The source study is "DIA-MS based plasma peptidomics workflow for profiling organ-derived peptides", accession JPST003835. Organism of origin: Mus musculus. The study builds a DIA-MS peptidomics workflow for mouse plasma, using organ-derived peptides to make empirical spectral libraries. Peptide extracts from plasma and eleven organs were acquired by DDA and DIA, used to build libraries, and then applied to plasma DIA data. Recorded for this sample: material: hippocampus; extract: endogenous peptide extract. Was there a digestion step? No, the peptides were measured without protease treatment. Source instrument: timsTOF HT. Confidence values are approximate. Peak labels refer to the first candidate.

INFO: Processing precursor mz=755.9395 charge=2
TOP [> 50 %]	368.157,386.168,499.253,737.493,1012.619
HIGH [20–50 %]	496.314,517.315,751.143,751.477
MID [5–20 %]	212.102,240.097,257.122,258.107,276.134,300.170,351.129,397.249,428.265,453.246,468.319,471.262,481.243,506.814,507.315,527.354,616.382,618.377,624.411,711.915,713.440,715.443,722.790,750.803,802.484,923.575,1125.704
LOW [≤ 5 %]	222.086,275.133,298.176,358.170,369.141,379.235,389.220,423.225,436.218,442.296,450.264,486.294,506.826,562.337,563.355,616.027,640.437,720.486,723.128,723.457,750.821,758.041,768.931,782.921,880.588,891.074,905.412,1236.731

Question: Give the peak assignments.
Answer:
- 276.134: y2+
- 389.220: y3+
- 517.315: y4+
- 616.382: y5+
- 802.484: y7+
- 1012.619: y9+
- 506.814: y9++
- 1125.704: y10+
- 563.355: y10++
- 258.107: b2+
- 386.168: b3+
- 499.253: b4+
- 618.377: b11++
- 1236.731: y11-NH3+
- 240.097: b2-H2O+
- 368.157: b3-H2O+
- 369.141: b3-NH3+
- 481.243: b4-H2O+
- 358.170: a3+
- 298.176: internal PLS
- 300.170: internal LW
- 428.265: internal KLW
- 496.314: internal PLSVV
- 624.411: internal PLSVVK
- 507.315: y9++ iso1

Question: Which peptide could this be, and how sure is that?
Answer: EQQIPLSVVKLWA (very high)

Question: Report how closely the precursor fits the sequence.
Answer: Theory gives m/z 755.9350; the error is then +5.9 ppm.

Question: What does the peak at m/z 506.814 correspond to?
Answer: That's y9++ at m/z 506.814, in other words the last 9 residues (PLSVVKLWA), charge 2+.

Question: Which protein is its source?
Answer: Voltage-dependent calcium channel subunit alpha-2/delta-3 (Cacna2d3, Q9Z1L5), residues 34 to 46.

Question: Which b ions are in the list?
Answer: b2, b3, b4 and b11.